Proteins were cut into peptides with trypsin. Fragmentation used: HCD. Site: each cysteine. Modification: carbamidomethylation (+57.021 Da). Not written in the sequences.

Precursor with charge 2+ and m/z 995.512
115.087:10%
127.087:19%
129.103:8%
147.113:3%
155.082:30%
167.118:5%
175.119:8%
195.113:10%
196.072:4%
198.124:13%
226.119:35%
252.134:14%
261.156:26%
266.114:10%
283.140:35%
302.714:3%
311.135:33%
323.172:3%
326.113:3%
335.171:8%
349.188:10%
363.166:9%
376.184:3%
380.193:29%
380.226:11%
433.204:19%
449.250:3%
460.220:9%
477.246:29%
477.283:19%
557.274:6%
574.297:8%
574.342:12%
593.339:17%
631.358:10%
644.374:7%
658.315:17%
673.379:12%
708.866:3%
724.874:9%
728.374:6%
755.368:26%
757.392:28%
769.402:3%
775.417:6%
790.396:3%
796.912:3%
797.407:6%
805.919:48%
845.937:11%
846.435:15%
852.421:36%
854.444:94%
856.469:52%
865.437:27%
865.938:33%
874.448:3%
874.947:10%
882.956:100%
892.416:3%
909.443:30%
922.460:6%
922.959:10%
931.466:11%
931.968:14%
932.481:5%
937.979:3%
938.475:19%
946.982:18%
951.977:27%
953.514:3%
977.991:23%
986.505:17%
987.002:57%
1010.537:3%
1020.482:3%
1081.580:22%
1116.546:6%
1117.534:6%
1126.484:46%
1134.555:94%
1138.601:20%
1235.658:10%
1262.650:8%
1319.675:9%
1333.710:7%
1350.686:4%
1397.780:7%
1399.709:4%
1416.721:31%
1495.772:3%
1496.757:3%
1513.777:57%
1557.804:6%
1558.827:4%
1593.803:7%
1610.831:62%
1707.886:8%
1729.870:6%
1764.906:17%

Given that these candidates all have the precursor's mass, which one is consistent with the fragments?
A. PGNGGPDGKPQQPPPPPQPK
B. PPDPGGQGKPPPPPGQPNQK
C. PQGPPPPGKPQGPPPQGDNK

C (PQGPPPPGKPQGPPPQGDNK). b and y ions matched in the spectrum: 4 for A, 7 for B and 37 for C.

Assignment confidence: very high, 99%
Peak annotations: 882.956 y18++, 1134.555 y11, 854.444 y17++, 1610.831 y16, 1513.777 y15, 987.002 p-NH3++, 856.469 b9, 805.919 y16++, 852.421 y8, 283.140 b3, 226.119 b2, 865.938 b18++ 13C, 1416.721 y14, 909.443 y9, 155.082 internal GP, 380.193 b4, 477.246 b5, 757.392 y15++, 865.437 b18++, 261.156 y2, 755.368 y7, 1081.580 b11, 1138.601 b12, 938.475 y19-NH3++, 433.204 y4, 477.283 internal PPPGK, 127.087 internal GP-CO, 946.982 y19++, 658.315 y6, 986.505 p-H2O++, 1764.906 y18, 846.435 y17-NH3++ 13C, 252.134 internal GPP, 198.124 a2, 845.937 y17-NH3++, 380.226 internal PPGK, 266.114 b3-NH3, 1235.658 b13, 195.113 internal PP, 922.959 b19++ 13C, 349.188 internal GPPP, 460.220 b5-NH3, 363.166 b4-NH3, 1319.675 y13, 1707.886 y17, 1262.650 y12, 129.103 y1-H2O, 574.297 b6, 1593.803 y16-NH3, 1729.870 b18, 922.460 b19++, 1557.804 b16, 557.274 b6-NH3, 797.407 y16-NH3++, 1116.546 y11-H2O, 1117.534 y11-NH3, 728.374 b8, 167.118 internal PP-CO, 1399.709 y14-NH3, 1020.482 y10-NH3, 376.184 y3, 796.912 y16-H2O++, 1496.757 y15-NH3, 937.979 y19-H2O++, 953.514 b10, 323.172 internal PPQ, 892.416 y9-NH3, 874.448 y18-NH3++, 449.250 a5, 708.866 y14++, 147.113 y1, 1495.772 y15-H2O